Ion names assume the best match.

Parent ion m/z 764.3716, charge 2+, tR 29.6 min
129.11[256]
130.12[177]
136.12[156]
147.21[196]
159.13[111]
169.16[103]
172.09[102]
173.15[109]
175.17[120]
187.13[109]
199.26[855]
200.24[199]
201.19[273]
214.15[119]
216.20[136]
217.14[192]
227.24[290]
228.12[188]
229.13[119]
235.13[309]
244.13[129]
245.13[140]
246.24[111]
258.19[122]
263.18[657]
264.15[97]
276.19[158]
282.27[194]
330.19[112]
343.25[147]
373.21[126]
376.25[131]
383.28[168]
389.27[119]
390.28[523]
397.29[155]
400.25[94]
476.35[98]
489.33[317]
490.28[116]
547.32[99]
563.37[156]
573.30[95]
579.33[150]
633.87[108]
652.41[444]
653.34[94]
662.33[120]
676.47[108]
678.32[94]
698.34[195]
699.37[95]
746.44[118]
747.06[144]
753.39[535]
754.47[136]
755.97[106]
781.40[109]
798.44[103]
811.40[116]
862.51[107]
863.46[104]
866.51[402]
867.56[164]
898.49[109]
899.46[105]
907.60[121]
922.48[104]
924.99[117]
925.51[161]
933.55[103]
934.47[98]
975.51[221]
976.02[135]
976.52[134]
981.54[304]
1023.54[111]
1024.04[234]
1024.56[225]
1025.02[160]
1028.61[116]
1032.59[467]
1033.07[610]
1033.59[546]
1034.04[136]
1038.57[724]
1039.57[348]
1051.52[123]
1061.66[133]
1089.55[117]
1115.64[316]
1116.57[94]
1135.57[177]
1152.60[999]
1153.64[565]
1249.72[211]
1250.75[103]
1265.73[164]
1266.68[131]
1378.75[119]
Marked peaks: 129.11 (y1-18) | 136.12 (Y immonium) | 147.21 (y1) | 235.13 (a2) | 245.13 (b2-18) | 258.19 (y2-18) | 263.18 (b2) | 276.19 (y2) | 373.21 (y3-17) | 376.25 (b3) | 390.28 (y3) | 489.33 (y4) | 490.28 (b4) | 547.32 (b5) | 652.41 (y5) | 653.34 (y5 M+1) | 662.33 (b6) | 753.39 (y6) | 754.47 (y6 M+1) | 866.51 (y7) | 867.56 (y7 M+1) | 981.54 (y8) | 1038.57 (y9) | 1135.57 (y10-17) | 1152.60 (y10) | 1153.64 (y10 M+1) | 1265.73 (y11) | 1266.68 (y11 M+1)
What it could be:
1) FDINGDLTYVNEK - 0.99
Modifications: none | Calculated mass: 1526.7253 Da | Organism: Nitrosopumilus maritimus | Stretches of unproven order: F1-D2

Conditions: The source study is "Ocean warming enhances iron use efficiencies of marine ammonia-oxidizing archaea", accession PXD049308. This sample is of Nitrosopumilus maritimus SCM1 origin. The sample: strain: SCM1; material: whole cells; medium: trace metal clean medium with 1 mM ammonia. The sample was digested using trypsin. MS used: Orbitrap Fusion. Fragment m/z values are accurate only to about 0.5.